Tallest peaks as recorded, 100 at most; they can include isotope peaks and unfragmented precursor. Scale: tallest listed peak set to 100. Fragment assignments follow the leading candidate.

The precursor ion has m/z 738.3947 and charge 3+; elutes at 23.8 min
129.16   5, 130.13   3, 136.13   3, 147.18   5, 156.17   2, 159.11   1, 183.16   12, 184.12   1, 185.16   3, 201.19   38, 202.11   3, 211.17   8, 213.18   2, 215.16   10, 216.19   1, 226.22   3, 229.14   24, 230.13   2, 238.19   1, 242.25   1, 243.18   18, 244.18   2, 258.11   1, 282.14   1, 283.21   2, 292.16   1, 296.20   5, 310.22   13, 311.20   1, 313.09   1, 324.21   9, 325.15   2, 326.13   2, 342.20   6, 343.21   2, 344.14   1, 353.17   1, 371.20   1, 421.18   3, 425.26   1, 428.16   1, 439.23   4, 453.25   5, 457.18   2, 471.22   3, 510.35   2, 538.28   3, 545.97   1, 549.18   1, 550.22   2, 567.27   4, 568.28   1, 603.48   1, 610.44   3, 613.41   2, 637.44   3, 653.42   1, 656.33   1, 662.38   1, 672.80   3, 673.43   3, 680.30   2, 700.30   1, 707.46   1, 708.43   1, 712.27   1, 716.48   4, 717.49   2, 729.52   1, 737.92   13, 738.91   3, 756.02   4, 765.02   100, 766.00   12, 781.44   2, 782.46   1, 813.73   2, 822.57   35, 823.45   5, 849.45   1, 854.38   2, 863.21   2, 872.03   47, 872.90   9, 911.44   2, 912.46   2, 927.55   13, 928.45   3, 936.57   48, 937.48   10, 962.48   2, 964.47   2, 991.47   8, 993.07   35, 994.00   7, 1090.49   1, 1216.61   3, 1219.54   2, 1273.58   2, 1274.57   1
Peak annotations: y1 +K 147.18 | y2 +Y 310.22 | y3 +E 439.23 | y4 +Q 567.27 | y6 +TI 781.44 | y8 +PL 991.47 | y10 +PK 1216.61 | y11++ +G 637.44 | y13++ +SA 716.48 | y14++ +P 765.02 | y15++ +D 822.57 | y16++ +V 872.03 | y17++ +E 936.57 | y18++ +I 993.07 | b2 +EV 229.14 | b3 +I 342.20 | b4 +E 471.22 | y1-H2O 129.16 | y3-H2O 421.18 | y4-NH3 550.22 | y14-H2O++ 756.02 | y17-H2O++ 927.55 | b2-H2O 211.17 | b3-H2O 324.21 | b4-H2O 453.25 | a2 201.19 | Y immonium 136.13 | y4 isotope 568.28
Proposed peptide: EVIEVDPSAGPKPLTIQEYK - 99%
Formula: C100H161N23O33; Share of listed intensity explained: 67%; Bonds covered: 14 of 19; Protein match: ORF1 (sORF, Q8I7Q4); Protein positions: 23-42; Order not shown by the fragments: E1-V2, S8-A9, P11-K12, P13-L14, T15-I16

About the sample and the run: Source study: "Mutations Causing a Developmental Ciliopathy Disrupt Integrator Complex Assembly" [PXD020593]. The study covers Drosophila melanogaster and Homo sapiens. Sample conditions: strain: S2. Enzyme used for proteolysis: trypsin. The mass spectrometer was Orbitrap Fusion. Fragment m/z values are accurate only to about 0.5.